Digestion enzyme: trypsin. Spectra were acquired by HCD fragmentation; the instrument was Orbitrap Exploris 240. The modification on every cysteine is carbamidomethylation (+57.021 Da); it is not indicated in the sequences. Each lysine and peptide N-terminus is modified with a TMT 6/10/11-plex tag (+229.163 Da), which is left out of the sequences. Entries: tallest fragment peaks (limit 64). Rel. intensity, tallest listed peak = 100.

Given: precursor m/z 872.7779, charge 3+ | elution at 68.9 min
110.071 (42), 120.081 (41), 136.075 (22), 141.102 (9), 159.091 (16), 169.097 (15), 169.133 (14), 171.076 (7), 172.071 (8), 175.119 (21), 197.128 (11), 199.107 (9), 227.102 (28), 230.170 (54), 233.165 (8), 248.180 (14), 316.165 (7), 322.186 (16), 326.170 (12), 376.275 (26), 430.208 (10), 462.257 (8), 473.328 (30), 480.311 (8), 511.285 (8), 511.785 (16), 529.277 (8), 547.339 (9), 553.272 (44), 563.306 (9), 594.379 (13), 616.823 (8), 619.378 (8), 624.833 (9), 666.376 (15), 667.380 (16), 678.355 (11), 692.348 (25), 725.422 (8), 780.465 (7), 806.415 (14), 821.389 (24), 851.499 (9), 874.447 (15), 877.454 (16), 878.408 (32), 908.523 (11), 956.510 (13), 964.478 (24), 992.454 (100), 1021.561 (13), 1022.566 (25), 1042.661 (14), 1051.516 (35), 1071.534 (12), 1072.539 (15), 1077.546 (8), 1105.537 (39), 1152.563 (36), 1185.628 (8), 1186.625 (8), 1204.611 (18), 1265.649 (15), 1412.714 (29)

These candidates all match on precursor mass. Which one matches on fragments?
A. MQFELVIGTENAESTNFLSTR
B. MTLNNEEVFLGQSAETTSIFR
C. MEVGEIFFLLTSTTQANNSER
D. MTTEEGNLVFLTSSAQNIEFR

D
Matching b and y ions: 1 for A, 4 for B, 1 for C and 18 for D.

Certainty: 99%
Assigned peaks:
175.119  y1 +R
322.186  y2 +F
678.355  y5 +NIE
806.415  y6 +Q
877.454  y7 +A
964.478  y8 +S
1051.516  y9 +S
1152.563  y10 +T
1265.649  y11 +L
1412.714  y12 +F
462.257  b2 +MT
563.306  b3 +T
692.348  b4 +E
821.389  b5 +E
878.408  b6 +G
992.454  b7 +N
1105.537  b8 +L
1204.611  b9 +V
1077.546  a8
172.071  int(GN)
120.081  imm(F)
230.170  whole tag